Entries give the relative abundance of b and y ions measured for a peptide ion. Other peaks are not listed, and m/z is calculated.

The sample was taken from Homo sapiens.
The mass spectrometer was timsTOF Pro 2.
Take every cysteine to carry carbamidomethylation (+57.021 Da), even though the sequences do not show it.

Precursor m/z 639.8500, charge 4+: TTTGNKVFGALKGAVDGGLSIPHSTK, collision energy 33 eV
285.156	88	y5++
335.193	22	y3
472.251	21	y4
545.798	61	b11++
569.304	100	y5
603.310	10	b6
682.388	12	y6
702.378	30	b7
769.420	19	y7
780.923	34	b16++
894.486	21	b19++
928.007	11	y19++
977.505	12	b10
977.541	24	y20++
1090.589	46	b11
1111.574	49	y11
1111.600	9	b23++
1445.811	21	b15

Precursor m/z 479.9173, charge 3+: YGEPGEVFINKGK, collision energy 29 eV
204.134	11	y2
221.092	30	b2
332.229	61	y3
350.135	38	b3
446.272	61	y4
447.187	42	b4
504.209	34	b5
544.809	100	y10++
559.356	21	y5
633.251	19	b6
706.425	89	y6
805.493	10	y7
934.536	19	y8
991.557	32	y9
1088.610	10	y10

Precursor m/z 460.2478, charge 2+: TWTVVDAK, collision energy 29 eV
288.134	40	b2
333.177	31	y3
432.245	100	y4
531.314	27	y5
632.361	57	y6

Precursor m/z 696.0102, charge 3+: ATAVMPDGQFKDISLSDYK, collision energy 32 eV
244.129	53	b3
310.176	47	y2
343.198	39	b4
425.203	14	y3
474.238	22	b5
512.235	35	y4
534.782	34	y9++
625.319	6	y5
672.346	15	y11++
700.856	65	y12++
712.351	39	y6
806.896	65	y14++
825.435	13	y7
872.417	100	y15++
921.951	50	y16++
940.462	51	y8
957.469	37	y17++
1007.993	7	y18++
1068.557	32	y9
1215.626	31	y10
1261.588	29	b12
1343.684	30	y11
1400.706	7	y12
1515.733	20	y13

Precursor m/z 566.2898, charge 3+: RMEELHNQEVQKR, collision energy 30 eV
303.214	26	y2
398.692	11	b6++
417.191	12	b3
431.272	49	y3
451.246	58	y7++
455.714	28	b7++
519.743	44	b8++
519.776	81	y8++
530.341	36	y4
546.234	50	b4
576.318	24	y9++
584.264	67	b9++
640.839	70	y10++
659.318	100	b5
659.383	63	y5
787.442	11	y6
796.377	36	b6
901.485	40	y7
1038.479	49	b8
1038.544	11	y8
1266.590	23	b10

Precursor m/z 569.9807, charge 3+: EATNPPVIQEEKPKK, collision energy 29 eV
201.087	19	b2
302.135	16	b3
372.261	9	y3
443.753	30	y7++
500.295	17	y8++
500.355	16	y4
598.356	14	y10++
629.398	4	y5
646.882	100	y11++
703.904	17	y12++
758.441	4	y6
886.499	5	y7
999.583	7	y8
1098.652	4	y9

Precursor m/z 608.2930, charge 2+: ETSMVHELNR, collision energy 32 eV
318.130	25	b3
402.246	27	y3
449.170	31	b4
531.289	28	y4
548.238	17	b5
668.347	100	y5
767.416	47	y6
898.456	16	y7
985.488	20	y8

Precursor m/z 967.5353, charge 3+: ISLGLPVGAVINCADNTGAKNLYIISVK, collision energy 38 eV
314.207	8	b3
371.229	53	b4
446.297	29	y4
484.313	78	b5
581.366	7	b6
680.434	56	b7
737.456	15	b8
907.561	17	b10
940.980	21	y17++
949.572	19	y8
997.522	17	y18++
1077.667	9	y9
1082.575	8	y20++
1111.086	34	y21++
1160.620	17	y22++
1209.146	100	y23++
1265.688	16	y24++
1294.199	7	y25++
1294.719	16	b13
1306.773	14	y12
1420.816	21	y13

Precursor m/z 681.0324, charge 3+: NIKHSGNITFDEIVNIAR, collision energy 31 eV
343.221	47	y6++
356.229	33	b3
432.738	27	b8++
473.283	66	y4
556.796	91	b10++
572.352	100	y5
614.309	26	b11++
637.342	54	b6
678.831	51	b12++
685.436	11	y6
735.373	57	b13++
751.385	12	b7
814.478	11	y7
864.469	12	b8
898.471	37	b16++
929.505	45	y8
1076.573	30	y9
1177.621	11	y10
1227.612	12	b11

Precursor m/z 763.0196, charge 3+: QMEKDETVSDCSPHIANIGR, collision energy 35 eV
260.106	24	b2
345.224	54	y3
389.149	38	b3
390.727	31	y7++
439.254	100	y8++
459.267	25	y4
482.770	57	y9++
530.305	58	y5
562.785	73	y10++
582.248	73	b10++
620.299	56	y11++
643.389	31	y6
663.815	45	y12++
713.349	41	y13++
763.873	24	y14++
780.448	38	y7
828.394	11	y15++
862.361	34	b7
877.500	51	y8
885.907	33	y16++
949.955	42	y17++
961.430	26	b8
964.532	37	y9
1014.476	14	y18++
1163.489	40	b10
1239.590	24	y11